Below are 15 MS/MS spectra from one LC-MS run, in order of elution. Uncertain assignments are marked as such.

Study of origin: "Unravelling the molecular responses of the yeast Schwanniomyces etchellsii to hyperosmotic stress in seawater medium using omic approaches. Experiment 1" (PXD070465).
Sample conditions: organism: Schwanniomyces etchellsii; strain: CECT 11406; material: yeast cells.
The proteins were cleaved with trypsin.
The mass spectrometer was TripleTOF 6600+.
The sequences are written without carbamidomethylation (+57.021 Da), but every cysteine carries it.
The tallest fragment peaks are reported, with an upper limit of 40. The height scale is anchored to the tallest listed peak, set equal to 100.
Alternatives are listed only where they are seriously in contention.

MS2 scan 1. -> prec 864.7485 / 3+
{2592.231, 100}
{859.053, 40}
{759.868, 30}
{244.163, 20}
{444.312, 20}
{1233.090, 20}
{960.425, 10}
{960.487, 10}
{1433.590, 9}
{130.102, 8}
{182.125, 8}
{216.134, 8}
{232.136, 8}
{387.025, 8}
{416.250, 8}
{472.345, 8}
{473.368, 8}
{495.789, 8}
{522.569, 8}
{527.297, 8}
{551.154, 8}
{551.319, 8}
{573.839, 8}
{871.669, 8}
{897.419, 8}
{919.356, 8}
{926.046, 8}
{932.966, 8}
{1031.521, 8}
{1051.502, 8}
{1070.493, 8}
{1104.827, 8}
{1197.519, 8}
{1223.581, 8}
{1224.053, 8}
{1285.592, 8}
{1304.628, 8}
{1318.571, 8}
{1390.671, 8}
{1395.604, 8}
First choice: KSEISQETQKEETNQEAESTAPK
How sure: 0.80
Precursor neutral mass: 2591.224 Da
Fragment assignments: 2592.231 p, 759.868 b_13^2, 244.163 y_2, 216.134 b_2, 416.250 y_4, 1031.521 b_9, 1223.581 b_22^2, 1224.053 y_22-17^2

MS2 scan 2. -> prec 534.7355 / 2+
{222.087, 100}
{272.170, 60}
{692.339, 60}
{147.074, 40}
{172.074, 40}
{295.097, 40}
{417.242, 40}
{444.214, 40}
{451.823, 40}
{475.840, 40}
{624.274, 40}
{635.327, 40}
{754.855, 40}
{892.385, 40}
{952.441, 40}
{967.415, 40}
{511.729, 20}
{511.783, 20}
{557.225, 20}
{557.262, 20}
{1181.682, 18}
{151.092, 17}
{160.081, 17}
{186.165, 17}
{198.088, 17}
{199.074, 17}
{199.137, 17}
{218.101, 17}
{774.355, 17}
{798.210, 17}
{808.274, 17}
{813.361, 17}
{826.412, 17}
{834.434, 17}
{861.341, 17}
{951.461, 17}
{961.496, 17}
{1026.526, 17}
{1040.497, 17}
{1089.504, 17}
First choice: none found
Precursor neutral mass: 1067.456 Da

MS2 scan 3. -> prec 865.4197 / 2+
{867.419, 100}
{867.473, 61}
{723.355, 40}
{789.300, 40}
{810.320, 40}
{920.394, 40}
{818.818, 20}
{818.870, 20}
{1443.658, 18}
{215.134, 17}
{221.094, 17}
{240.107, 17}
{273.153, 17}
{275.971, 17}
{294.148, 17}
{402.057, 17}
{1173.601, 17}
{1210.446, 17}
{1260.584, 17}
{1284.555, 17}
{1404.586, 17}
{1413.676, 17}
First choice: unknown
Precursor neutral mass: 1728.825 Da

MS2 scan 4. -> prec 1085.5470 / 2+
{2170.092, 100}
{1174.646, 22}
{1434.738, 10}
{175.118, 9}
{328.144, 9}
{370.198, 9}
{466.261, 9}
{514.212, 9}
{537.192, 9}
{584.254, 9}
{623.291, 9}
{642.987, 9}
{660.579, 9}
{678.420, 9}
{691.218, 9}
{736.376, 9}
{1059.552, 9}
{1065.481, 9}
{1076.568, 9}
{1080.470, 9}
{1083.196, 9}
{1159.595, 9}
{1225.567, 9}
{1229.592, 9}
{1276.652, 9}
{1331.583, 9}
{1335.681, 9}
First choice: DVAEAHLVAFEKEDAKNQR
How sure: 0.60
Precursor neutral mass: 2169.079 Da
Fragment assignments: 2170.092 p, 1434.738 y_12, 175.118 y_1, 736.376 b_7, 1335.681 y_11

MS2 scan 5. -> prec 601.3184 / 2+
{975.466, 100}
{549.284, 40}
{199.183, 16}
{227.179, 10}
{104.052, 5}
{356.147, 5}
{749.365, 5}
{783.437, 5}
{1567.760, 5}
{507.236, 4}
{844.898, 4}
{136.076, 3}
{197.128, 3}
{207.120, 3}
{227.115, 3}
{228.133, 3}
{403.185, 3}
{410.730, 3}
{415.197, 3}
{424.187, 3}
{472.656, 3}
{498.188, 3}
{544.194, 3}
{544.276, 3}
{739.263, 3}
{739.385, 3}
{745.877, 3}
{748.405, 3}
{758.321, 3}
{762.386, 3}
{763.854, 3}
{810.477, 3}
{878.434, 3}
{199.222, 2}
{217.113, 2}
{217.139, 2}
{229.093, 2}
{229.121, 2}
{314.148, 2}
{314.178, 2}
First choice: unidentified
Precursor neutral mass: 1200.622 Da

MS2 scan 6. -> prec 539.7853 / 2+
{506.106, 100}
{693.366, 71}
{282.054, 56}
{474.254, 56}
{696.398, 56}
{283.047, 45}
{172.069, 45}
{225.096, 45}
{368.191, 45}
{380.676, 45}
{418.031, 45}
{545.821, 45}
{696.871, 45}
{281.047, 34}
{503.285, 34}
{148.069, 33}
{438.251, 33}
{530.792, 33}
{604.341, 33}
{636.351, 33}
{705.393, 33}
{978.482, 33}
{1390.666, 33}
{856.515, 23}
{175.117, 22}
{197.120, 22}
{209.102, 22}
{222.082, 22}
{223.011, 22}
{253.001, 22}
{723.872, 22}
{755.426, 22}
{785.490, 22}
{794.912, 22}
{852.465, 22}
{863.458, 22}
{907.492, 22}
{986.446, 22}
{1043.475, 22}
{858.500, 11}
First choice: GNTLGVFTNR
How sure: 0.70
Precursor neutral mass: 1077.556 Da
Fragment assignments: 693.366 y_6, 172.069 b_2, 368.191 b_4-18, 636.351 y_5, 175.117 y_1, 907.492 y_8

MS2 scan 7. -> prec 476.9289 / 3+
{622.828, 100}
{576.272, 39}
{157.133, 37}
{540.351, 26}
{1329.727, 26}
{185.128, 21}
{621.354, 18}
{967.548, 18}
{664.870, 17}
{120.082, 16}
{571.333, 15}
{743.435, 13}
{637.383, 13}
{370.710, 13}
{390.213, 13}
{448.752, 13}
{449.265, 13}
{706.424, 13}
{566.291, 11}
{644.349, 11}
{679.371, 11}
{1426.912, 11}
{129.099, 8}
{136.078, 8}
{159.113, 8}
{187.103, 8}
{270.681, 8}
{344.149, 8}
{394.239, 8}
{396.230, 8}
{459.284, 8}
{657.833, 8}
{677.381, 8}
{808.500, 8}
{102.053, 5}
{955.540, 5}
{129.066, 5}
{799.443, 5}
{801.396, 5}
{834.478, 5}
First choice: ALLDDNLEEIRK
How sure: 0.65
Precursor neutral mass: 1427.765 Da
Fragment assignments: 622.828 y_10^2, 157.133 a_2, 185.128 b_2, 566.291 y_9^2, 679.371 y_11^2, 344.149 internal LDD, 394.239 y_6^2

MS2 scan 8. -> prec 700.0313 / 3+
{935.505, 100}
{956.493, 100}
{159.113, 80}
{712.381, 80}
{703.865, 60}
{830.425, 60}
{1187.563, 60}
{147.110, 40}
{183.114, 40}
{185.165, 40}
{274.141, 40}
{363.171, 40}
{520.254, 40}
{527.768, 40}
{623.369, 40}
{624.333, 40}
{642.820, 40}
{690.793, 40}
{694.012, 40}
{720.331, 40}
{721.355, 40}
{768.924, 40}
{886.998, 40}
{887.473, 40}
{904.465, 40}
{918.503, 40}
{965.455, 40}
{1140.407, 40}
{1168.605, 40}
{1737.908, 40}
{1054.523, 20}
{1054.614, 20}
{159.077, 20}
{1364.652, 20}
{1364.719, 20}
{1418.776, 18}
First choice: SVSSSNIQGAIGGVGHVGMGVGK
How sure: 0.75
Precursor neutral mass: 2097.072 Da
Fragment assignments: 956.493 y_21^2, 159.113 a_2, 712.381 y_16^2, 703.865 y_16-17^2, 274.141 b_3, 768.924 y_17^2, 904.465 y_20-17^2, 1737.908 y_19

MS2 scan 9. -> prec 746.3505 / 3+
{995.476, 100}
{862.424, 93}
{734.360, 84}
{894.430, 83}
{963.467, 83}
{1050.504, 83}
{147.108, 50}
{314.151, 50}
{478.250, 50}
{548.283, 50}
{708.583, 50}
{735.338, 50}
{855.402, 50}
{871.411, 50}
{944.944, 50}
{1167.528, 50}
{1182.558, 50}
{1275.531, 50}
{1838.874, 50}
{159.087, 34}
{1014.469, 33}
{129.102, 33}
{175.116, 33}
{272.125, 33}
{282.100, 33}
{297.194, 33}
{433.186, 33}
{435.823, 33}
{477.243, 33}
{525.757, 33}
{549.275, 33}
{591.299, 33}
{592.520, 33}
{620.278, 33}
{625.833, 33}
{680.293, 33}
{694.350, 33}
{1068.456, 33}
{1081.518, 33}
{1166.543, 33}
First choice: GVEDPKGNGFDASTQWACVAK
How sure: 0.90
Modifications: only the fixed ones
Elemental formula: C96H145N27O33S
Share of listed intensity explained: 28%
Precursor neutral mass: 2236.030 Da
Fragment assignments: 862.424 y_7, 734.360 y_6, 963.467 y_8, 1050.504 y_9, 548.283 y_5, 129.102 a_2, 477.243 y_4, 525.757 y_9^2, 1081.518 y_20-18^2

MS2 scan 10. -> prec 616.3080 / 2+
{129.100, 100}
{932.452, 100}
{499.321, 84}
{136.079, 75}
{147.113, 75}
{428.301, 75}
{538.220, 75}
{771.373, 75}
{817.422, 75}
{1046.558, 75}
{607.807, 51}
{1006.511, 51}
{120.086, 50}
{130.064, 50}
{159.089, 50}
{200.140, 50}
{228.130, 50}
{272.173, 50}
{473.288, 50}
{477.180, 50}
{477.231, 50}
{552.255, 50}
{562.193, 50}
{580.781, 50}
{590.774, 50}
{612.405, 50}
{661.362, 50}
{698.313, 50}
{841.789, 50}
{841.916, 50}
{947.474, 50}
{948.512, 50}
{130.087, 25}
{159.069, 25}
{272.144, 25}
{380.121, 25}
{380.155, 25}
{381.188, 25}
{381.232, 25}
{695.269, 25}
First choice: unknown
Precursor neutral mass: 1230.601 Da

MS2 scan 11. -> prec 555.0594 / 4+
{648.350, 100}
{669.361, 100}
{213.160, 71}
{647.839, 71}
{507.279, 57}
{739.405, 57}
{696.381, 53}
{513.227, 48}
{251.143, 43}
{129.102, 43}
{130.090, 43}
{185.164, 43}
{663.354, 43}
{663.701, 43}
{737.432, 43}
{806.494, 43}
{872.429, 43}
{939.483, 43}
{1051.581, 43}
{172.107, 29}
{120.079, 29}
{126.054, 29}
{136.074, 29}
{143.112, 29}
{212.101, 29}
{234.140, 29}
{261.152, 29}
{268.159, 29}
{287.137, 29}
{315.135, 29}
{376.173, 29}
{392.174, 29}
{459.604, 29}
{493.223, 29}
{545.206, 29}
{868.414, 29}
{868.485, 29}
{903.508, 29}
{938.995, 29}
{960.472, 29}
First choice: VIKPGLESVNEALQLLHDNK
How sure: 0.80
Precursor neutral mass: 2216.208 Da
Fragment assignments: 213.160 b_2, 647.839 y_11^2, 739.405 y_6, 129.102 y_1-18, 185.164 a_2, 1051.581 y_9, 261.152 y_2, 938.995 y_17^2

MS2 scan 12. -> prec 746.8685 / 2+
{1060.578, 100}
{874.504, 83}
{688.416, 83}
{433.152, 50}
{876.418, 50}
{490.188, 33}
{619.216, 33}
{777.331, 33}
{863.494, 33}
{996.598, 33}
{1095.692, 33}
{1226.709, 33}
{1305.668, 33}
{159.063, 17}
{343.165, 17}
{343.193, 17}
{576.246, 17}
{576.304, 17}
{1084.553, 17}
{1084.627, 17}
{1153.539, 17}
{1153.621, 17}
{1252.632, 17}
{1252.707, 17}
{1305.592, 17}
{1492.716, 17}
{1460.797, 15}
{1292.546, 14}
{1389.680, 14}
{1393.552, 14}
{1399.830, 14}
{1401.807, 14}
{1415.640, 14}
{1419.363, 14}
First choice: STDEWWSELIVK
How sure: 0.60
Precursor neutral mass: 1491.722 Da
Fragment assignments: 1060.578 y_8, 874.504 y_7, 688.416 y_6, 433.152 b_4

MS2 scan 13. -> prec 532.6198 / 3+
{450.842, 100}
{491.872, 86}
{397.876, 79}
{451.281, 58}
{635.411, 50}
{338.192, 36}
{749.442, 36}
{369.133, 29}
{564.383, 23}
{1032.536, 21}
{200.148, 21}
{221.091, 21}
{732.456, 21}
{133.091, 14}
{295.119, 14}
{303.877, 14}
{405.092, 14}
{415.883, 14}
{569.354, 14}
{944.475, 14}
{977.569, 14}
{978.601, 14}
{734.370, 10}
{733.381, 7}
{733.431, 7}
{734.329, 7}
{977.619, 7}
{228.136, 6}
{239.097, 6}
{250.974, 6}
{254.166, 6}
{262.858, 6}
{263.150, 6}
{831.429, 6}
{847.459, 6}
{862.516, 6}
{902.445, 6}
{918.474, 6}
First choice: NLDLYDLNALLYR
How sure: 0.45
Precursor neutral mass: 1594.838 Da
Fragment assignments: 749.442 y_6, 734.329 b_6, 228.136 b_2, 862.516 y_7

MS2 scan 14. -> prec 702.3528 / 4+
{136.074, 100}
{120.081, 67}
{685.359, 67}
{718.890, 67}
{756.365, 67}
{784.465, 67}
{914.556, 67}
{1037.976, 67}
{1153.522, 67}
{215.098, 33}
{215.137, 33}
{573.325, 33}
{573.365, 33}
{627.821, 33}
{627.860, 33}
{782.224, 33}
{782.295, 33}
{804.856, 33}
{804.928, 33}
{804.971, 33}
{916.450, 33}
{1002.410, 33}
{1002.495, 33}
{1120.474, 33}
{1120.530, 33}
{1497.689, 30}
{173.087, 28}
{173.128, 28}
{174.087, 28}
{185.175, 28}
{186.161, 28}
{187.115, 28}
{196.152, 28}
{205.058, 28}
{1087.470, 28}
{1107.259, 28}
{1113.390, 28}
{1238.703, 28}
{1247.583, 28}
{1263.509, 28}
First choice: unknown
Precursor neutral mass: 2805.382 Da

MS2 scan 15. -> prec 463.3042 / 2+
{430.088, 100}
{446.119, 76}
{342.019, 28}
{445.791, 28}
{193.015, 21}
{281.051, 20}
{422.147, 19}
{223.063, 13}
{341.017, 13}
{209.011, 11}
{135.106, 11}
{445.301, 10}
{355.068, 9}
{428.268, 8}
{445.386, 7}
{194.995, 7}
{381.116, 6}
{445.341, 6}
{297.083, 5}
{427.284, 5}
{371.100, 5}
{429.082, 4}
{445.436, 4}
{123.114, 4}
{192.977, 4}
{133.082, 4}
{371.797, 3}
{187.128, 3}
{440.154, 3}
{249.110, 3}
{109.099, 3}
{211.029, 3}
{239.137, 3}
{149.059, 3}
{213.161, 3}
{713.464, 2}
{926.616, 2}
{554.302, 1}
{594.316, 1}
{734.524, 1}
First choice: unidentified
Precursor neutral mass: 924.594 Da